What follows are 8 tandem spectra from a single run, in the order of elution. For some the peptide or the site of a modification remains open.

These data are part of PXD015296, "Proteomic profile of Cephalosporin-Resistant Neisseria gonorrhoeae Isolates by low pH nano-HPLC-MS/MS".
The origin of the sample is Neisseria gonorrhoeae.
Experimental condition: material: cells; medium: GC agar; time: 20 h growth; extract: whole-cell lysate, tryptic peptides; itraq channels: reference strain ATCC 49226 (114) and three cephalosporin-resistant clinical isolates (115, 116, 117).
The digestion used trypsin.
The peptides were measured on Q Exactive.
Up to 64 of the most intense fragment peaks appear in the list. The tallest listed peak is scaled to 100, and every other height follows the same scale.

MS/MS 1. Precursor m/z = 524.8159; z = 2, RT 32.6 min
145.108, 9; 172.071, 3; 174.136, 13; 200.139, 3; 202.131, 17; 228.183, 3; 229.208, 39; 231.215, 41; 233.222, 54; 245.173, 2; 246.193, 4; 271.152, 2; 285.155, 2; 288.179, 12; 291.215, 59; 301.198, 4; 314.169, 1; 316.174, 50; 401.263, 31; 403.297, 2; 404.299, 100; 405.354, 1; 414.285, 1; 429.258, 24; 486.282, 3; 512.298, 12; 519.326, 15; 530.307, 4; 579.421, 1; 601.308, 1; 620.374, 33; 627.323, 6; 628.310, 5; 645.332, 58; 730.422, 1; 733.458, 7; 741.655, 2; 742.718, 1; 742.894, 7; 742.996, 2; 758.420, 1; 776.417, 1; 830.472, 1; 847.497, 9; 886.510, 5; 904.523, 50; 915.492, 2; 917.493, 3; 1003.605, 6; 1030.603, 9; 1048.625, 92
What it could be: no reliable match

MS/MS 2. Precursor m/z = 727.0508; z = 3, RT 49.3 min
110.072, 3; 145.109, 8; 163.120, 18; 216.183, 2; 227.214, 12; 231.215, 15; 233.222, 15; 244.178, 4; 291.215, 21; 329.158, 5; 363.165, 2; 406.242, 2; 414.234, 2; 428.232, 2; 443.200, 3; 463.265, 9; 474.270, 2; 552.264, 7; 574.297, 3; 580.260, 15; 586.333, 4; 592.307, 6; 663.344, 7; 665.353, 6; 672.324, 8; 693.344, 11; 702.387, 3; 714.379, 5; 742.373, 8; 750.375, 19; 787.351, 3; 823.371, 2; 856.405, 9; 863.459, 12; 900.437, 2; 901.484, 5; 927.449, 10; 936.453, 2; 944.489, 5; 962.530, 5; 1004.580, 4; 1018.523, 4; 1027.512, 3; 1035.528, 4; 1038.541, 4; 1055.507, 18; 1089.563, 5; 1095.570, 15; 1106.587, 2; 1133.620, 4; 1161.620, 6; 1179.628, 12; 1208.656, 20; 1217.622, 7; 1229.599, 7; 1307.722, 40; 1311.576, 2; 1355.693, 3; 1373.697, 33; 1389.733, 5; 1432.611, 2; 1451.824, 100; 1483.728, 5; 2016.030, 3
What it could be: unidentified

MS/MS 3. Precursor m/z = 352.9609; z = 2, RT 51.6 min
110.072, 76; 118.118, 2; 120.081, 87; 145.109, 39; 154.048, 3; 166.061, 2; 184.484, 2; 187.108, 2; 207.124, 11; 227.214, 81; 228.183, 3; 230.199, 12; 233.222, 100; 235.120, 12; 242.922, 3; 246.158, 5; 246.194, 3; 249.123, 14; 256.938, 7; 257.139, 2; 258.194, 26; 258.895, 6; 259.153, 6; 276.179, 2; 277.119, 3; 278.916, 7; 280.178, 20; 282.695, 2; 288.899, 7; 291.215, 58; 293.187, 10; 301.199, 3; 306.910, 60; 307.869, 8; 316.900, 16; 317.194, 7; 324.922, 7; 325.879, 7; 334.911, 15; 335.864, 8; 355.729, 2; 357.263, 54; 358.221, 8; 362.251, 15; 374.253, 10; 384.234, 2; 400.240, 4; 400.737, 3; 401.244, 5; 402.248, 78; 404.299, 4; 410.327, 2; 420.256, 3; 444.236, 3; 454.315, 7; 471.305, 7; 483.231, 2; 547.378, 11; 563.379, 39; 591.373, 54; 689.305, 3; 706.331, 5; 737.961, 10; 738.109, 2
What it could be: unknown

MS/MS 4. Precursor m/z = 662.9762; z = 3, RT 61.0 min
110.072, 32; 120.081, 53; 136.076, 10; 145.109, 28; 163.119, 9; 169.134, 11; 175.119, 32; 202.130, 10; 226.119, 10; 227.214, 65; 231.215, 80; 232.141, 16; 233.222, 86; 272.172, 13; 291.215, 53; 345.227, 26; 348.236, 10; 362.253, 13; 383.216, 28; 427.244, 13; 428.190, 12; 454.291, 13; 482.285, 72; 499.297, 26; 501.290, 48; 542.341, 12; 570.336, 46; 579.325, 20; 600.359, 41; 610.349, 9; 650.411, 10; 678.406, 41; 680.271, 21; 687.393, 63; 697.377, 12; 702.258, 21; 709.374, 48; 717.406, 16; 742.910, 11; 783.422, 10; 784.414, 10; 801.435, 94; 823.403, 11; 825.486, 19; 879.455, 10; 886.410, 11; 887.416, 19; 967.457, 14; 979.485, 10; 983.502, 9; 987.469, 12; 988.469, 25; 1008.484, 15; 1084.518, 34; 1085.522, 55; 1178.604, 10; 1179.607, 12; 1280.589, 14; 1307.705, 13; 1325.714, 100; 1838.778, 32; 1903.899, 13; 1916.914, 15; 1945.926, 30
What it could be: unassigned

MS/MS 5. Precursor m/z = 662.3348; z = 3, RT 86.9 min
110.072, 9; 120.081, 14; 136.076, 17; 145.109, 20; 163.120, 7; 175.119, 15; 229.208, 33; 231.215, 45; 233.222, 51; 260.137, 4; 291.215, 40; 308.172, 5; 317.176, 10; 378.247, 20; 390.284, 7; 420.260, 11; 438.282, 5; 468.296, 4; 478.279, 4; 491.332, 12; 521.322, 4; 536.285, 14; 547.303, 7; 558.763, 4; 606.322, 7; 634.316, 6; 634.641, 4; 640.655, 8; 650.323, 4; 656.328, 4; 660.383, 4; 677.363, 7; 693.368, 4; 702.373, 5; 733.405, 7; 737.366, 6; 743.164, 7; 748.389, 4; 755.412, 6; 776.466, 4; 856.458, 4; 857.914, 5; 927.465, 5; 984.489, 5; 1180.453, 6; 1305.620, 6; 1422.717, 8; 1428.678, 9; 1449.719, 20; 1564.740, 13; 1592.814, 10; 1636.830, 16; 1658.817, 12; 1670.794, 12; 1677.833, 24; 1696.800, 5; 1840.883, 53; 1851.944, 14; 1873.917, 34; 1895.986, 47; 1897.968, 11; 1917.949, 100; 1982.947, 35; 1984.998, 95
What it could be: unassigned

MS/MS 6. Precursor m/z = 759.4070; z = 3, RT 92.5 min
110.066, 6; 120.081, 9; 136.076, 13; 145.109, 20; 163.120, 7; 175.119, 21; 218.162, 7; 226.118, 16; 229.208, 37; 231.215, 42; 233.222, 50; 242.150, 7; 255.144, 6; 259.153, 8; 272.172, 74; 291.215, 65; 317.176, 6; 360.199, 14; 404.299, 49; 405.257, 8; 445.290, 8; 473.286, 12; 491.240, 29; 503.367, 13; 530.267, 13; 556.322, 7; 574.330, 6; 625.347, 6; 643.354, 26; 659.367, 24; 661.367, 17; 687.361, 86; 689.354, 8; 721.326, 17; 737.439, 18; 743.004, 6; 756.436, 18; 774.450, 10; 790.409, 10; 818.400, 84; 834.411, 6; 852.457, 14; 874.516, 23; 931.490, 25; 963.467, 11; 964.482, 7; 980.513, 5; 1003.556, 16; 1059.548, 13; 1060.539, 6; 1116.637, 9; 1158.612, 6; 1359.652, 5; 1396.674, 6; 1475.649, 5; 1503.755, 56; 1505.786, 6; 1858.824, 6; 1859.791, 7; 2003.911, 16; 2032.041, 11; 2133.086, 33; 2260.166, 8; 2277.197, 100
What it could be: none found
A peptide near this m/z would explain some peaks: (+144.10)-MTGGPVMIQVLEGENAVLK(+144.10) [z=3] - y1 291.215, y2 404.299, b4 491.240, y3 503.367, b6 687.361, b7 818.400, y7 874.516, b8 931.490, y8 1003.556, b9 1059.548, y9 1116.637, b10 1158.612

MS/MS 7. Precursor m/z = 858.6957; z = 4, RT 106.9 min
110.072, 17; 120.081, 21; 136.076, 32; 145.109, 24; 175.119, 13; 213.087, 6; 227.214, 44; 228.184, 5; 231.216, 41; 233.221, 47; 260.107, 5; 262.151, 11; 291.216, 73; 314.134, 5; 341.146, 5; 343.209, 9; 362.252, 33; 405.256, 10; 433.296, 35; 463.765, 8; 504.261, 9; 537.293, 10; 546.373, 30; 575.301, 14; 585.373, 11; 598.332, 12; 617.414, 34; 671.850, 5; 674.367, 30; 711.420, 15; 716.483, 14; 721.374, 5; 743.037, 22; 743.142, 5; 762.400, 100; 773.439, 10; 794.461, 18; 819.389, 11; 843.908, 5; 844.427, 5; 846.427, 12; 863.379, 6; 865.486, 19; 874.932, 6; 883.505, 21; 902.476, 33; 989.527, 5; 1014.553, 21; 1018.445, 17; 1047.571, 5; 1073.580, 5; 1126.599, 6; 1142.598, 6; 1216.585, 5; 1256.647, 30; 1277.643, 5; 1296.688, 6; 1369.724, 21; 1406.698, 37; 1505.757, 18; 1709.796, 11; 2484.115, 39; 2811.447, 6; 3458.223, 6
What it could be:
#1 (+144.10)-MLDAVVELLPAPTDIPPVQGVNPNTEEADSR: 90%
Assigned peaks: {"b7": 902.476, "b5": 674.367, "y24-H2O++": 1256.647, "whole tag": 145.109, "y9": 1018.445, "b4": 575.301, "y1": 175.119, "y16": 1709.796, "y2": 262.151, "b6": 773.439, "b3": 504.261}
Likely also present: (+144.10)-LPENLTAMQNIAIFM(+15.99)DNPDEGEIVALAAK(+144.10) [z=4] - y1 291.216, y2 362.252, y4 546.373, b4 598.332, y5 617.414, b5 711.420, y6 716.483, b7 883.505, b9 1142.598, b11 1369.724

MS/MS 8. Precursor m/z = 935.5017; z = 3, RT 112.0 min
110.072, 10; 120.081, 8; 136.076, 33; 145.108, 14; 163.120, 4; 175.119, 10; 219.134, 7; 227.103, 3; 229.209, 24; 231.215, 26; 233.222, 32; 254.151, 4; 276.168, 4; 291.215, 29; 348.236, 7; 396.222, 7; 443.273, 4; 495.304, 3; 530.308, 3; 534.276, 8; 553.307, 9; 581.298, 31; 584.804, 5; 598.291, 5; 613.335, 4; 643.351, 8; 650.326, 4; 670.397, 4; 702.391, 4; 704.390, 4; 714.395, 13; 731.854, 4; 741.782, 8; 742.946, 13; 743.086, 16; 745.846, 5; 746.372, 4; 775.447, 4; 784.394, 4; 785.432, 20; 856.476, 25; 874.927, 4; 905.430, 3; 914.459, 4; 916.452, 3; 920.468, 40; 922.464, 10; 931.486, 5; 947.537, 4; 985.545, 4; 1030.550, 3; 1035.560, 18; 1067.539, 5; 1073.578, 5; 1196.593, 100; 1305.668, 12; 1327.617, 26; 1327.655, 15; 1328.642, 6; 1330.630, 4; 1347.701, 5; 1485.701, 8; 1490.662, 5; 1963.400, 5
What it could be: no confident match